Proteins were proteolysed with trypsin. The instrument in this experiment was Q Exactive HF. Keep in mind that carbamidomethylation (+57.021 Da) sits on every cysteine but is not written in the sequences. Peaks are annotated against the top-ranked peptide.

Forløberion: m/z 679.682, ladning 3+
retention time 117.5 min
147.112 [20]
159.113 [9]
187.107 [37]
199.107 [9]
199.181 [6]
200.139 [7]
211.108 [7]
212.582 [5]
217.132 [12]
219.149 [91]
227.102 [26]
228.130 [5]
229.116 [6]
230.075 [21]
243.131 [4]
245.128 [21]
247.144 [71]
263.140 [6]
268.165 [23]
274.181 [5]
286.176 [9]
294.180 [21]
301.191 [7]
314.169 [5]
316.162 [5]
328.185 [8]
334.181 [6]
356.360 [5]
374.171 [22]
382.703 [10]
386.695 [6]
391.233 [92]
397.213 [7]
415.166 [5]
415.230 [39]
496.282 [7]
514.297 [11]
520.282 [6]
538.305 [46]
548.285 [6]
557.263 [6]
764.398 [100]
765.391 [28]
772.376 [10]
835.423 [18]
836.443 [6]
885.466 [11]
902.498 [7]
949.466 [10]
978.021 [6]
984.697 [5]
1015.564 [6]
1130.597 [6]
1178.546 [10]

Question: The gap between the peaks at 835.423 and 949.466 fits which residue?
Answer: Observed difference: 114.043. Matching residue: asparagine (N). Residue mass: 114.043.

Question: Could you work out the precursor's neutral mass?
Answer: Using (m/z − 1.00728) × 3, the mass is 2036.024 Da.

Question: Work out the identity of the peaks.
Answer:
  147.112 y(1) +K
  294.180 y(2) +F
  391.233 y(3) +P
  538.305 y(4) +F
  334.181 y(5)^2 +E
  764.398 y(6) +P
  382.703 y(6)^2
  835.423 y(7) +A
  949.466 y(8) +N
  1178.546 y(10) +ND
  247.144 b(2) +VF
  415.230 b(4)-18
  514.297 b(5)-18
  219.149 a(2)
  159.113 internal VS-28
  187.107 internal VS
  199.107 internal PE-28
  217.132 internal FP-28
  227.102 internal PE
  229.116 internal LD
  230.075 internal ND
  245.128 internal FP
  268.165 internal VSV-18
  286.176 internal VSV
  328.185 internal VLD
  374.171 internal PEF

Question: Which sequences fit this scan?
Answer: VFVSVLDVNDNAPEFPFK (confidence 99%)